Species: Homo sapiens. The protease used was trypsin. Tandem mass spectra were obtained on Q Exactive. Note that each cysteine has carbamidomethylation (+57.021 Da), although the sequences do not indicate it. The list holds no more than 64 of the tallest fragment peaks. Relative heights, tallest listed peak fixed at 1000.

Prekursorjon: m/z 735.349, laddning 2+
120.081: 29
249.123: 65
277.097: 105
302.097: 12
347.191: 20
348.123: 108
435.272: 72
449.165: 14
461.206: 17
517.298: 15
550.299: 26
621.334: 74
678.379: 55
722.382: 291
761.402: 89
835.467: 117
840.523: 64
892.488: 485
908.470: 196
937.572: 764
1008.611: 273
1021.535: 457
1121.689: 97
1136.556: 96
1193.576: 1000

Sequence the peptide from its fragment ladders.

The neutral mass is 1468.683 Da for the 2+ precursor at m/z 735.349.

y ions: C-terminus first, starting mass water plus a proton (19.018):
y? 435.272: +416.254 = residues not identified by this step
y? 550.299: +115.027 = D
y? 621.334: +71.035 = A
y? 722.382: +101.048 = T
y? 835.467: +113.085 = L/I
y? 892.488: +57.021 = G
y? 1021.535: +129.047 = E
y? 1136.556: +115.021 = D
y? 1193.576: +57.020 = G
Between the last y ion and the whole peptide (MH+): 276.11 = a gap that may be E + F (this step gives no order)

That gives <276.11>GDEGLTAD<416.254>; these steps do not settle the rest. L = Leu or Ile.

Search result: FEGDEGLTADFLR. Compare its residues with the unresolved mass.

The gap of 276.11 is FE, calculated 276.111.
The gap of 416.254 is FLR, calculated 416.254.
Total: 1468.683 Da calculated, 1468.683 Da from the precursor.

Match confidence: 0.99
Fragment ions:
1193.576  y11
892.488  y8
1021.535  y9
722.382  y6
835.467  y7
1136.556  y10
621.334  y5
435.272  y3
249.123  a2
120.081  imm F
550.299  y4
449.165  b4
302.097  internal EGD